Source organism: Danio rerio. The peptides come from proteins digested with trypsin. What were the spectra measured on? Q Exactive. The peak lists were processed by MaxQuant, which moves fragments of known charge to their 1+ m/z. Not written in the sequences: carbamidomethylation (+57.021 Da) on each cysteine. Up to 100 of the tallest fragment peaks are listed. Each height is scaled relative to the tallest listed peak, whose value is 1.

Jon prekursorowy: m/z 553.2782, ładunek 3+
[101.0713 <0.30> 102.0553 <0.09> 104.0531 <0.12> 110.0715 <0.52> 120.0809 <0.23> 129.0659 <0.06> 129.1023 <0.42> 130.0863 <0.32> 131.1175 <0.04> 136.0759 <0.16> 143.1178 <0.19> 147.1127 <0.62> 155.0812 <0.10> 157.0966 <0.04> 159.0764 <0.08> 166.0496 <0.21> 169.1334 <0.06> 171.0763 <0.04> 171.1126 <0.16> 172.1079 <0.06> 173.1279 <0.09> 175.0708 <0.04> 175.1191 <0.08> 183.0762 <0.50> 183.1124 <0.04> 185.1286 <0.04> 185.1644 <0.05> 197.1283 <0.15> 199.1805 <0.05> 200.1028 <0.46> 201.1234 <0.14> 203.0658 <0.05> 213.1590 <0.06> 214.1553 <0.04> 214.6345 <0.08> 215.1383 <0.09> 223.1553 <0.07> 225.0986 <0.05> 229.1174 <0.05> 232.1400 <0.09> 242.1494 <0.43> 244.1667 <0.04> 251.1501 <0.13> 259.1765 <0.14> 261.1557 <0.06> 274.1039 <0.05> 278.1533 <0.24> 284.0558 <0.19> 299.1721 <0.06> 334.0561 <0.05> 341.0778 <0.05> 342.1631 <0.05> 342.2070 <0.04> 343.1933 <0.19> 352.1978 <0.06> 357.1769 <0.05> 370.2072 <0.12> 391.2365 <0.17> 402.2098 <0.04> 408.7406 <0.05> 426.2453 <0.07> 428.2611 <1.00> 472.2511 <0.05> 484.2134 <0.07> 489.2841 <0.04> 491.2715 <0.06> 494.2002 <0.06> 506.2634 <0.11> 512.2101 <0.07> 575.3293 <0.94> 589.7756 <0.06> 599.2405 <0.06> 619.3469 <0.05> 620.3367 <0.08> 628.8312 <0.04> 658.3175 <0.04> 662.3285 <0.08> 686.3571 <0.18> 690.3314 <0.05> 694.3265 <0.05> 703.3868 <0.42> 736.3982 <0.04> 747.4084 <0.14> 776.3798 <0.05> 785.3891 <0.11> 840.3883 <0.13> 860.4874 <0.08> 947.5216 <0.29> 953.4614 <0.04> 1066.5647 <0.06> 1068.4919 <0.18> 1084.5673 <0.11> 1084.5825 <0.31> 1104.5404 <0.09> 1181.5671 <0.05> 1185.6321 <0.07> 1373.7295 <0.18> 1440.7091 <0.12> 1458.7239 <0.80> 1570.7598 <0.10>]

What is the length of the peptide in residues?
15 residues in total.

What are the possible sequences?
AQSDATHSIQIDLMK
ID confidence: 0.99
Next best: nothing close

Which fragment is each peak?
y13: 1458.7239
y1: 147.1127
immonium H: 110.0715
b2-NH3: 183.0762
b2: 200.1028
y1-H2O: 129.1023
y1-NH3: 130.0863
y9: 1084.5825
immonium Q: 101.0713
y8: 947.5216
y2: 278.1533
y3: 391.2365
y6: 747.4084
y13-H2O: 1440.7091
immonium M: 104.0531
y4: 506.2634
y14-NH3 2+: 785.3891
y7: 860.4874
y10: 1185.6321
y9-H2O: 1066.5647
a2: 172.1079
int. QID: 357.1769
int. SDA: 274.1039
y5: 619.3469
y11 2+: 628.8312

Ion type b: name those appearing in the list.
b2.

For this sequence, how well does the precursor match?
We calculate m/z 553.2786, so the error is -0.8 ppm.

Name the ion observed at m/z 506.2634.
m/z 506.2634 is labelled y4, which refers to the last 4 residues (DLMK), charge 1+.